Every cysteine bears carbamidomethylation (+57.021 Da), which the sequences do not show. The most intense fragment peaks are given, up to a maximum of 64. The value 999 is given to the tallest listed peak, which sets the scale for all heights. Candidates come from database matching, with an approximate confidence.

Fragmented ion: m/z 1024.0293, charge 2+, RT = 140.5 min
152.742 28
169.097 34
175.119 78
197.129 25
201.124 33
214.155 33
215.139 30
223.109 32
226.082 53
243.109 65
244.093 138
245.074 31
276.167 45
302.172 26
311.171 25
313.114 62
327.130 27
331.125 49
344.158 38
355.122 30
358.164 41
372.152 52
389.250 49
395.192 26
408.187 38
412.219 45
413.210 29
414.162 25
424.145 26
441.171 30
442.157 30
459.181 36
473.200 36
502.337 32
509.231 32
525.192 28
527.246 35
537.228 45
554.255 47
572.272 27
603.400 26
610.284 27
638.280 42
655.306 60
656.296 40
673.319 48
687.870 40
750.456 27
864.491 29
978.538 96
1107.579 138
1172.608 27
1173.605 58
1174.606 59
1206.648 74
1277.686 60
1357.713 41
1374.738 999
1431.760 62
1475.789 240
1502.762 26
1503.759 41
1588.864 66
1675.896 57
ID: GANESLTPAVENNFTLLTR [very high]
Modified residues: none; Elemental formula: C88H143N25O31; Cleavages seen: 15 of 18; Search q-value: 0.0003; Protein: MICOS complex subunit MIC60-2 (immt-2, Q9XXN2); Species: Caenorhabditis elegans; Measured neutral mass: 2046.044 Da
Fragment annotation:
169.097,internal PA
175.119,y1
197.129,internal LT-H2O
201.124,internal SL
215.139,internal LT
226.082,b3-NH3
243.109,b3
244.093,internal NE
276.167,y2
302.172,internal SLT
313.114,internal NES-H2O
331.125,internal NES
344.158,a4
355.122,b4-NH3
372.152,b4
389.250,y3
441.171,b5-H2O
442.157,b5-NH3
459.181,b5
502.337,y4
554.255,b6-H2O
572.272,b6
655.306,b7-H2O
656.296,b7-NH3
673.319,b7
687.870,y12(2+)
750.456,y6
864.491,y7
978.538,y8
1107.579,y9
1206.648,y10
1277.686,y11
1357.713,y12-NH3
1374.738,y12
1475.789,y13
1588.864,y14
1675.896,y15

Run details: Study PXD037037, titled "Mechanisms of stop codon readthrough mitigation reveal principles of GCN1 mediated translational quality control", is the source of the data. The study covers Caenorhabditis elegans and Homo sapiens. Peptides were produced with trypsin as the protease. The fragmentation method was HCD, and the measurements were made on Q Exactive HF.